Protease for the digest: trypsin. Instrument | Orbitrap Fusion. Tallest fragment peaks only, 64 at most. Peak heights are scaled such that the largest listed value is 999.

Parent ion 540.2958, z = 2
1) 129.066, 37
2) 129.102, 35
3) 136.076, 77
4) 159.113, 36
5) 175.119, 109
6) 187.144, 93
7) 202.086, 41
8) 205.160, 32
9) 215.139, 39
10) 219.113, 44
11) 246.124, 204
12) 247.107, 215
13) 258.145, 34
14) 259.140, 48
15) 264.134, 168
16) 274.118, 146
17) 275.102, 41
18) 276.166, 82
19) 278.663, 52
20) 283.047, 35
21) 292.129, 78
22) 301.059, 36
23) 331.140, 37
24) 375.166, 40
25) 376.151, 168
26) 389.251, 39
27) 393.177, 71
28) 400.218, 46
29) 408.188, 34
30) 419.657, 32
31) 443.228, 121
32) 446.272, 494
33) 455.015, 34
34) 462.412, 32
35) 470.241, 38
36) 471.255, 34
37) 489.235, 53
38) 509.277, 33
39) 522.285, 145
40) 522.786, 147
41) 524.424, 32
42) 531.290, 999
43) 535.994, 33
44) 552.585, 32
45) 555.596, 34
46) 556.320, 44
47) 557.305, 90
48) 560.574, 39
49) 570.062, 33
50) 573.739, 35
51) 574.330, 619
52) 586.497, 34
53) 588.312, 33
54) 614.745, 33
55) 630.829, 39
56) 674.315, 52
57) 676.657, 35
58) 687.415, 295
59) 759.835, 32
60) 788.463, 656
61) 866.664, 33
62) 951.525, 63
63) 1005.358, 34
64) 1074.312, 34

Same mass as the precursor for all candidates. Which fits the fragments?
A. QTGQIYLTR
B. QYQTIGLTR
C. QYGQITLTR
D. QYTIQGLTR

D. Matched b and y ions: 4 for A, 7 for B, 6 for C and 10 for D.

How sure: 99%
Ions assigned:
prec-H2O++: 531.290
y7+: 788.463
y5+: 574.330
y4+: 446.272
y6+: 687.415
a2+: 264.134
b3-NH3+: 376.151
b2-H2O+: 274.118
y1+: 175.119
int. TI-CO: 187.144
y5-NH3+: 557.305
y2+: 276.166
b2+: 292.129
immonium Y: 136.076
b3+: 393.177
y8+: 951.525
b4-NH3+: 489.235
y5-H2O++: 278.663
b6-NH3+: 674.315
y2-NH3+: 259.140
int. TIQG: 400.218
y5-H2O+: 556.320
b2-NH3+: 275.102
b3-H2O+: 375.166
y3+: 389.251
int. TI: 215.139